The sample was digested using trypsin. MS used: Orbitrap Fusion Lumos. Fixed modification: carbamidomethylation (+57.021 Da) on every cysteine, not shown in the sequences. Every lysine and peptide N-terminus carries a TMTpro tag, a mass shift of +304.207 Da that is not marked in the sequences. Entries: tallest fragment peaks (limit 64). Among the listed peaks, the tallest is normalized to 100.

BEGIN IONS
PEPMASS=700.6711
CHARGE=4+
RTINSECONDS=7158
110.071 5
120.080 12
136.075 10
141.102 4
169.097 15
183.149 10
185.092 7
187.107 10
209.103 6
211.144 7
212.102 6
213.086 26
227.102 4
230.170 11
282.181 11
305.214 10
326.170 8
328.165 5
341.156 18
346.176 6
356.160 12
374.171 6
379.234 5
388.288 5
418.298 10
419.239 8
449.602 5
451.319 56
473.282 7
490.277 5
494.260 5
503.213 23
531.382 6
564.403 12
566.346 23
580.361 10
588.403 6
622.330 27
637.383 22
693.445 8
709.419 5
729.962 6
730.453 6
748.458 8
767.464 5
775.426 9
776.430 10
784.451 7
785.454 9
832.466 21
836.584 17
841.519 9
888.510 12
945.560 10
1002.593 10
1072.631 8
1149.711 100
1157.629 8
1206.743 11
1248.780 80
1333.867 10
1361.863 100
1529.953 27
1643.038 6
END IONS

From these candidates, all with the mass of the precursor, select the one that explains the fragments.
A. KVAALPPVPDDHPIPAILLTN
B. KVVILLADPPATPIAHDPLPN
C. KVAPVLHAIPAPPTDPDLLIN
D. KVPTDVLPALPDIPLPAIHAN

Select D (KVPTDVLPALPDIPLPAIHAN).

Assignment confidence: firm, 99%
Fragment assignments: 110.071 immonium H; 141.102 int PA-CO; 169.097 int PA; 183.149 int LP-CO; 185.092 int PD-CO; 209.103 int HA; 211.144 int LP; 213.086 int PD; 282.181 int LPA; 305.214 intact tag; 326.170 int LPD; 341.156 y3; 379.234 int PALP; 419.239 int PAIH; 473.282 y9 2+; 490.277 int PAIHA; 494.260 int PALPD; 622.330 y6; 729.962 b8 2+; 832.466 y8; 836.584 b2; 1149.711 b5; 1157.629 y11; 1248.780 b6; 1333.867 a7; 1361.863 b7; 1529.953 b9; 1643.038 b10